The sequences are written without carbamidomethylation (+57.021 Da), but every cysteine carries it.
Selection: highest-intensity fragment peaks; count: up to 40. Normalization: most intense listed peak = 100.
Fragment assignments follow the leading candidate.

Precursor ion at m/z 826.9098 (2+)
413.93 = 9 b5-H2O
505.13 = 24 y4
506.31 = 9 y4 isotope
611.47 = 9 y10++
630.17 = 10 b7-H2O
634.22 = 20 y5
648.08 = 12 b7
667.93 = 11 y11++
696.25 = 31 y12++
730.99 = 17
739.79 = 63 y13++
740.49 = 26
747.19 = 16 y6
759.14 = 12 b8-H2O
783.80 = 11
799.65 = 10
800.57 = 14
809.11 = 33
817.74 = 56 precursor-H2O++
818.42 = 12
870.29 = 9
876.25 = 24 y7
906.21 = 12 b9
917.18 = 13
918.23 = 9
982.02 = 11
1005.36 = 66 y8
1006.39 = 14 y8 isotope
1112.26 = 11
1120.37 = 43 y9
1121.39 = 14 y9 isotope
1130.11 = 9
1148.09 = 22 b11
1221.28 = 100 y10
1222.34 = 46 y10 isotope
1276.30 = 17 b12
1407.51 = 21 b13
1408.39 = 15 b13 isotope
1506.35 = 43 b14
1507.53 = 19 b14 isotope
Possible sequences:
  SSSGLTDEEIEKMVK | near certain, 99%
Calculated monoisotopic mass: 1651.7975 Da
Mass error: +4.6 ppm
Bond coverage: 13 of 14
Protein: Chaperone protein DnaK (dnaK, A0A2T5ILN3)
Residues: 474-488
Protein's organism: Trichococcus patagoniensis
Precursor neutral mass: 1651.805 Da
Residues the ladder does not order: none

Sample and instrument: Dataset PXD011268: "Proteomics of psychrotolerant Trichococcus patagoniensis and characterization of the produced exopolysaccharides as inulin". This one is from Trichococcus patagoniensis. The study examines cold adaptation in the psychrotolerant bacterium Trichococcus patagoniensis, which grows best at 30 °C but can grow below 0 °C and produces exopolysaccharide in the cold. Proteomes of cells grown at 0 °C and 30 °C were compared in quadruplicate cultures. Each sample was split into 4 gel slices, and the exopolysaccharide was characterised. Sample details: strain: DSM 18806T; material: cells; treatment: growth at 30 °C; extract: French press lysate, in-gel tryptic digest; fraction: gel slice a. The sample was digested using trypsin. The spectra come from LTQ Orbitrap, and fragmentation was by CID. Fragment tolerance: 0.5 m/z.